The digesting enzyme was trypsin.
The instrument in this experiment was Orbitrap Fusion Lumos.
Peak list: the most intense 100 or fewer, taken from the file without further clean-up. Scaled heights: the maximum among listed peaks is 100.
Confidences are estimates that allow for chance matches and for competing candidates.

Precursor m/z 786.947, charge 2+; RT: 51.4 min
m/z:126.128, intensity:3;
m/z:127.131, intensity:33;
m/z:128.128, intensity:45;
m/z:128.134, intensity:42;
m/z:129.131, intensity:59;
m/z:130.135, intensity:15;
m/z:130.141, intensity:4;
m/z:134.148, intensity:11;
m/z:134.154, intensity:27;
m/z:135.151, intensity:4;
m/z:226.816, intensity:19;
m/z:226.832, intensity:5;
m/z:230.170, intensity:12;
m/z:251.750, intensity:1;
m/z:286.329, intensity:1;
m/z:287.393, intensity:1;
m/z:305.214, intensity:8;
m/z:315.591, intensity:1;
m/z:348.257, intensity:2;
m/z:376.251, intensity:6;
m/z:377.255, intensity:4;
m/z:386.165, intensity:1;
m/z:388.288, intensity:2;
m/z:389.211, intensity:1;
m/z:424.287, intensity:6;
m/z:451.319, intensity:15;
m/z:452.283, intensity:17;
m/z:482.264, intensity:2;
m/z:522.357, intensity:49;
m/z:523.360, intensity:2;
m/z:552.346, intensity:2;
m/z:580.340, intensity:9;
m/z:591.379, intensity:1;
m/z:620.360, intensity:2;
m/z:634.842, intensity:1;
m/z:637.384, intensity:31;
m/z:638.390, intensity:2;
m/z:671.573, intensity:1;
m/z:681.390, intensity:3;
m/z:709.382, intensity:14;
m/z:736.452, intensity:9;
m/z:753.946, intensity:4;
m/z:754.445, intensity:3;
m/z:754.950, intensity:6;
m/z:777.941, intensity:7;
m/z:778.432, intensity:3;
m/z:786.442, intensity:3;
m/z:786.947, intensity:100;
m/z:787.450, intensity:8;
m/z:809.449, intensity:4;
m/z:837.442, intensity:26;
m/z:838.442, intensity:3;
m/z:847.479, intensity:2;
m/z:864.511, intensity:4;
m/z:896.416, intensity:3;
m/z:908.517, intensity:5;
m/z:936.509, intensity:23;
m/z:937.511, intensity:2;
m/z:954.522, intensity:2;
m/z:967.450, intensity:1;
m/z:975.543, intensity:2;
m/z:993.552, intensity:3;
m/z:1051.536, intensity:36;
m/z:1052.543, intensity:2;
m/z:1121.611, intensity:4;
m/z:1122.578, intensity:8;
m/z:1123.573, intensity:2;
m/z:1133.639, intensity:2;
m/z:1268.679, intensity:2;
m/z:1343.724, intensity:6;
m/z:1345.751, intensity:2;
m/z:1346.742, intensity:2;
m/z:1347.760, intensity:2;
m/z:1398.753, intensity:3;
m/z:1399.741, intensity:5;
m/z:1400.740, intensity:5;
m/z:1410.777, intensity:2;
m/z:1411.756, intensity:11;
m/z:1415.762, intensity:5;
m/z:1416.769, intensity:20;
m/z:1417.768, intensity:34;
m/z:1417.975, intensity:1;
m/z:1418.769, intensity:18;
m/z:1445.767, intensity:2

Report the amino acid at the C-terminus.
Lysine, written K.

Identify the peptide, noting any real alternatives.
[TMTpro]-FQEQVN[Deamidated]AK[TMTpro]
Chance of being right: 99%

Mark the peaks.
- y1 +K[TMTpro], 451.32
- y2 +A, 522.36
- y3 +N[Deamidated], 637.38
- y4 +V, 736.45
- y5 +Q, 864.51
- y6 +E, 993.55
- y7 +Q, 1121.61
- b1 +[TMTpro]-F, 452.28
- b2 +Q, 580.34
- b3 +E, 709.38
- b4 +Q, 837.44
- b5 +V, 936.51
- b6 +N[Deamidated], 1051.54
- b7 +A, 1122.58
- y3-17, 620.36
- y5-17, 847.48
- y6-18, 975.54
- a1, 424.29
- a2, 552.35
- a3, 681.39
- a4, 809.45
- a5, 908.52
- prec-18^2+, 777.94
- prec-17^2+, 778.43
- prec^2+, 786.95
- internal QEQ, 386.17
- whole tag, 305.21
- tag reporter, 126.13
- tag reporter, 127.13
- tag reporter, 128.13
- tag reporter, 128.13
- tag reporter, 129.13
- tag reporter, 130.14
- tag reporter, 130.14
- tag reporter, 134.15
- tag reporter, 134.15
- tag reporter, 135.15
- y2 M+1, 523.36
- y3 M+1, 638.39
- prec^2+ M+1, 787.45
- b4 M+1, 838.44
- b5 M+1, 937.51
- b6 M+1, 1052.54
- b7 M+1, 1123.57

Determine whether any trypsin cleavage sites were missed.
Missed cleavages: none.

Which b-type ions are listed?
b1, b2, b3, b4, b5, b6 and b7.

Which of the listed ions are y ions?
y1, y2, y3, y4, y5, y6 and y7.

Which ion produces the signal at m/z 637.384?
That peak, m/z 637.384, is y3: the last 3 residues (NAK), charge 1+.